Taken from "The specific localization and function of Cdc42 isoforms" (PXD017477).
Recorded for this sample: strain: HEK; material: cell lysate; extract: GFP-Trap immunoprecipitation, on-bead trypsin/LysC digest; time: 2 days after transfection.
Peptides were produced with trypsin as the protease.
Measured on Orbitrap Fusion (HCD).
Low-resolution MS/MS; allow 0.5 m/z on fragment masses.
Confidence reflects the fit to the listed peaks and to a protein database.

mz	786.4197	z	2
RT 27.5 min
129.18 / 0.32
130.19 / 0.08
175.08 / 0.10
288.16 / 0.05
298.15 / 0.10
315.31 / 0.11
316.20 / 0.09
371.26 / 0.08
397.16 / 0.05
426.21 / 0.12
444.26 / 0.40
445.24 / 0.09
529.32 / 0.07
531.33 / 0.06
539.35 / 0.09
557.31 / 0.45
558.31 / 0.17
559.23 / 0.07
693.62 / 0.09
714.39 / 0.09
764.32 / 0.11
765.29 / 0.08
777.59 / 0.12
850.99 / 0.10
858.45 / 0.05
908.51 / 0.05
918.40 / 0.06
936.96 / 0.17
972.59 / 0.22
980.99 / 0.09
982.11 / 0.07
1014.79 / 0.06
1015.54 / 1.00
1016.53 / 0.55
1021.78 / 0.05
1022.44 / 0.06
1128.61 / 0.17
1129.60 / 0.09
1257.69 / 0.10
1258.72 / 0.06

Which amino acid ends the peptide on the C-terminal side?
Lysine (K).

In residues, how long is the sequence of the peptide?
It has 15 residues.

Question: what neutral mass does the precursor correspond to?
That works out to 1570.825 Da: (m/z − 1.00728) × 2.

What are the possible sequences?
DAKEIPSATQSPISK
How sure: confident, 99%

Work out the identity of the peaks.
y10	1015.54
y10 M+1	1016.53
b5	557.31
y4 or b4	444.26
y1-18	129.18
b5 M+1	558.31
y11 or b11	1128.61
precursor-18^2	777.59
b4-18	426.21
b3	315.31
y12	1257.69
b3-17	298.15
b5-18	539.35
y13^2	693.62
b7^2	371.26
a5	529.32
y9	918.40
y5	531.33
y12 M+1	1258.72

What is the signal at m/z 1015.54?
Ion y10 is the peak at m/z 1015.54: the last 10 residues (PSATQSPISK), charge 1+.